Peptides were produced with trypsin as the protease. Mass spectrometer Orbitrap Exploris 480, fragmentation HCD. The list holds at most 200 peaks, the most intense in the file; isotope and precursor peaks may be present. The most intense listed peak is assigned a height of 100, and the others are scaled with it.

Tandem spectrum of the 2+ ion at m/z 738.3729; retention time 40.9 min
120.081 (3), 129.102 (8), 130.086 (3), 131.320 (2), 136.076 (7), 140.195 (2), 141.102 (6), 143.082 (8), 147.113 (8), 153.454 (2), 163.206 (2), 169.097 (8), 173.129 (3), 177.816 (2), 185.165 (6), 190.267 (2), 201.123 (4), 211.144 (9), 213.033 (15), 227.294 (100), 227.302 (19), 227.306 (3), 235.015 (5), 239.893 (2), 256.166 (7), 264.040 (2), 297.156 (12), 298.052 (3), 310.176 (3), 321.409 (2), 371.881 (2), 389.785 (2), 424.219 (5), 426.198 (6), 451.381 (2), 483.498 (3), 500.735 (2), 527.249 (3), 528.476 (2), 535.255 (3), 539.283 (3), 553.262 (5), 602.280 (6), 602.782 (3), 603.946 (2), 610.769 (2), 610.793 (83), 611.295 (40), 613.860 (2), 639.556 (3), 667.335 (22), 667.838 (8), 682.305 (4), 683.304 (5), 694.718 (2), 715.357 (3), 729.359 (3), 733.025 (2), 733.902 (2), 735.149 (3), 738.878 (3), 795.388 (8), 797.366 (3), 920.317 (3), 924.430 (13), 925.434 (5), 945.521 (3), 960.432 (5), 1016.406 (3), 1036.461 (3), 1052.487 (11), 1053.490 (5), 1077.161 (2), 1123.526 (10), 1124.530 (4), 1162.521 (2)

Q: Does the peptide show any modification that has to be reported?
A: No.

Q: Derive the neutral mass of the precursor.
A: 1474.731 Da, which is the difference m/z − 1.00728 multiplied by 2.

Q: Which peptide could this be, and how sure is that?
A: AALPAQELEEYNK (confident, 98%)

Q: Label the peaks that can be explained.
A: y10 2+ 610.793, y10 2+ isotope 611.295, y11 2+ 667.335, y7 924.430, int PAQ 297.156, y8 1052.487, y9 1123.526, int LP 211.144, y6 795.388, y1 147.113, y11 2+ isotope 667.838, y1-H2O 129.102, b2 143.082, int PA 169.097, b3 256.166, imm Y 136.076, int PAQE 426.198, int PA-CO 141.102, y10-NH3 2+ 602.280, y3 424.219, y4 553.262, y7 isotope 925.434, y8 isotope 1053.490, y9 isotope 1124.530, y5 682.305, y4-H2O 535.255, y1-NH3 130.086, int PAQEL 539.283, y10-NH3 2+ isotope 602.782